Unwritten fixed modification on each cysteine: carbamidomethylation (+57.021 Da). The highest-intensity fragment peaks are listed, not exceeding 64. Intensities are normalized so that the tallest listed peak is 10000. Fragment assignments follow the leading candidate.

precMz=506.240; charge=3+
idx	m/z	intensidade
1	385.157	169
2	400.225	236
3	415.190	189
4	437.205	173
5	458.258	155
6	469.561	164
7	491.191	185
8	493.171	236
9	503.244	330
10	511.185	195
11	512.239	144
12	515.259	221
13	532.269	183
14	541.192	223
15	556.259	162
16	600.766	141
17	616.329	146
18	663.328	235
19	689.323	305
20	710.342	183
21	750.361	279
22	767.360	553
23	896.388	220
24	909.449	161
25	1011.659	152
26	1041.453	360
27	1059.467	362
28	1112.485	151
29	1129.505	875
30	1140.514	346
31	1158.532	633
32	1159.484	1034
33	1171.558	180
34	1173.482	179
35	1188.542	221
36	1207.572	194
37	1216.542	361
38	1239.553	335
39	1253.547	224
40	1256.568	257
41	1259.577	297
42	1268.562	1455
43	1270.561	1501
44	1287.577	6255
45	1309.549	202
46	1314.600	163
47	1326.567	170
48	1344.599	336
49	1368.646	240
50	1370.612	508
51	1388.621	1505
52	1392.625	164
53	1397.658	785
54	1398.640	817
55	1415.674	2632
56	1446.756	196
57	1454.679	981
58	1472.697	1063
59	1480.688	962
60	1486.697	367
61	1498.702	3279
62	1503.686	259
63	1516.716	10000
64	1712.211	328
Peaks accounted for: none made
Putative peptide: unassigned
Precursor neutral mass: 1515.698 Da

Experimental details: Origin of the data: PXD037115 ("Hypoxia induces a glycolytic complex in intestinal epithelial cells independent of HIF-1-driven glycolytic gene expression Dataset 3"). The sample material stems from Homo sapiens. Conditions of this sample: strain: Caco-2; material: cells. Protein digestion was performed with trypsin. Instrument of acquisition: Q Exactive. Charge deconvolution was applied to those fragments whose charge was readable.